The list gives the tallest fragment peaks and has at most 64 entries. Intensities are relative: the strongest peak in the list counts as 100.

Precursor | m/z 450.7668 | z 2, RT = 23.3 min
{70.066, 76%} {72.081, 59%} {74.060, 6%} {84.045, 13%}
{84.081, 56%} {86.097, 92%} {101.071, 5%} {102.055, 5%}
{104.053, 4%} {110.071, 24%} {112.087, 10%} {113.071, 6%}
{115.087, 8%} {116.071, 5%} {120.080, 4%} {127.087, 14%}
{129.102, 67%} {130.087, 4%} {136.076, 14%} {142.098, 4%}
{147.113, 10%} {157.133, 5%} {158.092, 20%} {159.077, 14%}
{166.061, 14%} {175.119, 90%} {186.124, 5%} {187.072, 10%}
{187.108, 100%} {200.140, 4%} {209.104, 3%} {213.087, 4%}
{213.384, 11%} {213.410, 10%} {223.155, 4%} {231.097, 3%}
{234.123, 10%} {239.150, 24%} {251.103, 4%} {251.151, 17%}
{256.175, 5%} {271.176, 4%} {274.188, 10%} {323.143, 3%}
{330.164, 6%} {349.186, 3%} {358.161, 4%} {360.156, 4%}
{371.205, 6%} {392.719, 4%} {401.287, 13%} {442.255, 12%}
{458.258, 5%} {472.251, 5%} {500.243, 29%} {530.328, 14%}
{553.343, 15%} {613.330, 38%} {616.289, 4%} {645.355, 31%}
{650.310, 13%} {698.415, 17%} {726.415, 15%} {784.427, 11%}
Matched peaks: y_1 +R = 175.119; y_3 +LI = 401.287; y_4 +E = 530.328; y_5 +D = 645.355; b_2 +VR = 256.175; b_3 +D = 371.205; b_4 +E = 500.243; b_5 +L = 613.330; b_6 +I = 726.415; y_1-NH3 = 158.092; y_2-NH3 = 271.176; y_6-NH3 = 784.427; y_6-NH3++ = 392.719; b_2-NH3 = 239.150; a_4 = 472.251; a_6 = 698.415; parent-NH3++ = 442.255; internal DEL = 358.161; Imm-V = 72.081; Imm-E-H2O = 84.045; Imm-L/I = 86.097; Imm-E = 102.055; Imm-R-NH3 = 112.087
What it could be:
1. VRDELIR - very high
Modified residues: none | Chemical formula: C38H69N13O12 | Precursor error: +0.2 ppm | Cleavages seen: 5 of 6 | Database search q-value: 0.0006 | Protein match: Coactosin-like protein (DPMN_170267, A0A9D4DYX7) | Neutral mass: 899.519 Da

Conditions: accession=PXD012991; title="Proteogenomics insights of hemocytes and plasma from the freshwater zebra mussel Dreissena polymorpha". Organism: Dreissena polymorpha. Enzyme used for proteolysis: trypsin. Analysis was carried out on Q Exactive.